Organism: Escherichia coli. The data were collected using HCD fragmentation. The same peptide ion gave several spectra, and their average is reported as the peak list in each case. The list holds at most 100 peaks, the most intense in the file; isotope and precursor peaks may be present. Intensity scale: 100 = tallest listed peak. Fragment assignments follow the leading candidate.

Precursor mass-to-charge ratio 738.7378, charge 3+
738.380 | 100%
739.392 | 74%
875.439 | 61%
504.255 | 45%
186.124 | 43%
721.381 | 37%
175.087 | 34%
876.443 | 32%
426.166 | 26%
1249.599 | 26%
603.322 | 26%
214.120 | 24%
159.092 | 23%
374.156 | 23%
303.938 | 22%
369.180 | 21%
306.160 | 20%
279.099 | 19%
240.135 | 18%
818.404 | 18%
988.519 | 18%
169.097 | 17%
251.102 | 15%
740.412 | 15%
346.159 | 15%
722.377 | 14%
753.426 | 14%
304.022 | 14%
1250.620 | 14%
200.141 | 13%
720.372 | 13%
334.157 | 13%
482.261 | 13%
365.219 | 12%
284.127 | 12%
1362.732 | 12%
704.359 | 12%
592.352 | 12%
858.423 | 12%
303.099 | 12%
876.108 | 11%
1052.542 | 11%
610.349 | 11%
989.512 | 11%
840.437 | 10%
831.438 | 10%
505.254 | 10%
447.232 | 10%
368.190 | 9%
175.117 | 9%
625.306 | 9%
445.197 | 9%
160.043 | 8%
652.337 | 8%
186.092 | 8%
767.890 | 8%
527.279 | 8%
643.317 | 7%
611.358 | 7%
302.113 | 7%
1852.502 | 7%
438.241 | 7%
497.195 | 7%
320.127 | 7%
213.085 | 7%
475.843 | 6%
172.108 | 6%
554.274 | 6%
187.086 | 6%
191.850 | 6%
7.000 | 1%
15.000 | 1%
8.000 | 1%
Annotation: 175.117 -> y1 +R | 447.232 -> y5 | 504.255 -> y6 +G | 603.322 -> y7 +V | 704.359 -> y8 +T | 818.404 -> y9 +N | 875.439 -> y10 +G | 988.519 -> y11 +L | 1249.599 -> y14 +GGF | 625.306 -> y14^2 | 1362.732 -> y15 +L | 214.120 -> b2 +NV | 753.426 -> b9 | 858.423 -> y10-NH3 | 438.241 -> b5-NH3 | 186.124 -> a2 | 505.254 -> y6+i | 876.443 -> y10+i | 989.512 -> y11+i | 1250.620 -> y14+i
First choice: NVIGAIGGAVLGGFLGNTVGGGTGR
Probability: 99%
Mods: none
Chemical formula: C96H160N30O30
Backbone bonds with an ion: 12 of 24
Taxon: Escherichia coli